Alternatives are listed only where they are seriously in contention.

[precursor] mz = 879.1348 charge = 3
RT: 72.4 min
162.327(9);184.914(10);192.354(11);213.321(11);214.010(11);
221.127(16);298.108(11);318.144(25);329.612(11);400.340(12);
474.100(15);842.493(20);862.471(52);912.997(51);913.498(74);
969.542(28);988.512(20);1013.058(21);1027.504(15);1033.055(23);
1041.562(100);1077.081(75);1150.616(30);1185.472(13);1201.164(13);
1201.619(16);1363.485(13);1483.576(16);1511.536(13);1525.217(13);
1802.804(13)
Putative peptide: FSTFAGSITGPLYTH[Carbamidomethyl]RPPITISSK
Certainty: 0.35
Measured neutral mass: 2634.383 Da
Marked peaks:
318.144  b3-H2O
842.493  y8
862.471  y15++
912.997  y16++
913.498  y16++ 13C
969.542  y17++
1013.058  y18++
1033.055  y19-NH3++
1041.562  y19++
1077.081  y20++
1150.616  y21++
1201.619  b22++

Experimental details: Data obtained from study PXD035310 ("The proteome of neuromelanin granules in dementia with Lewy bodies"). The sample derives from Homo sapiens. Peptides were produced with trypsin as the protease. The peptide ions were fragmented by HCD; the mass spectrometer was Orbitrap Fusion Lumos.